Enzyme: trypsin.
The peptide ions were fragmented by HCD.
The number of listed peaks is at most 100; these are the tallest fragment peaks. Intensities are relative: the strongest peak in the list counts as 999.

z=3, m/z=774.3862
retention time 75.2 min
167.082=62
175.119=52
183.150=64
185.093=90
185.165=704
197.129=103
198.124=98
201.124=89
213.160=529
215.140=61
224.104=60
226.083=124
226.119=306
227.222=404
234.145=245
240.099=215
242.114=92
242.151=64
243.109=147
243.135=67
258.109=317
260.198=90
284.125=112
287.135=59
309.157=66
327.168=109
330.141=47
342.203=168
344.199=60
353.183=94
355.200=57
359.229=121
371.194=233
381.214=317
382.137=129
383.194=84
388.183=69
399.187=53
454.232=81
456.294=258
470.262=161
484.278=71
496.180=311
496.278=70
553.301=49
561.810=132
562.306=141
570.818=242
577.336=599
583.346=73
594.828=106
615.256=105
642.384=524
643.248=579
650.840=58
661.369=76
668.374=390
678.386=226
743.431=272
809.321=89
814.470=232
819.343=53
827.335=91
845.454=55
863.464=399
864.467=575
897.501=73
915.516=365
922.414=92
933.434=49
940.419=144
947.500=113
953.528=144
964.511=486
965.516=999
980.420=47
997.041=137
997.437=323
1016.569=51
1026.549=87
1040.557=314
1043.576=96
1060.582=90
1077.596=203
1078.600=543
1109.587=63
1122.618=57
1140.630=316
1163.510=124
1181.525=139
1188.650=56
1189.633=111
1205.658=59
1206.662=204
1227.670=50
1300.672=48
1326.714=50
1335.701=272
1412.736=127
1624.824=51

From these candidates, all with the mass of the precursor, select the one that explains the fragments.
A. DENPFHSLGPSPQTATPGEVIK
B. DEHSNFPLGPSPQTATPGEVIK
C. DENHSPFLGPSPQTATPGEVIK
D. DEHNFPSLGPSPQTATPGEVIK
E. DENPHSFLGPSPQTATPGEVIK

Answer: D, DEHNFPSLGPSPQTATPGEVIK. How many b and y ions match? 13 for A, 14 for B, 14 for C, 16 for D and 13 for E.

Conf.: firm, 99%
Peak labels: internal-GPS-H2O (224.104) | internal-GPS (242.114) | y2 (260.198) | internal-PGE (284.125) | internal-PQT-H2O (309.157) | internal-PQT (327.168) | internal-PSLG (355.200) | internal-TATP (371.194) | b3 (382.137) | internal-PGEV (383.194) | b4 (496.180) | internal-PGEVI (496.278) | y11-H2O^2 (561.810) | y11-NH3^2 (562.306) | y11^2 (570.818) | a5 (615.256) | y6 (642.384) | b5 (643.248) | y7 (743.431) | b7-H2O (809.321) | y8 (814.470) | b7 (827.335) | y9-H2O (897.501) | y9 (915.516) | b8-H2O (922.414) | b8 (940.419) | b9-NH3 (980.420) | b9 (997.437) | y10-NH3 (1026.549) | y10 (1043.576) | y11-H2O (1122.618) | y11 (1140.630) | b11-H2O (1163.510) | b11 (1181.525) | y12 (1227.670)
Probable second peptide in the scan: VLEQLTGQTPVFSK, 2+, precursor 773.93. Ions: b2 (213.160) | y2 (234.145) | b3 (342.203) | y3 (381.214) | b4 (470.262) | y5 (577.336) | b5 (583.346) | y6 (678.386) | y8 (863.464) | y9 (964.511) | y10 (1077.596) | y11 (1205.658)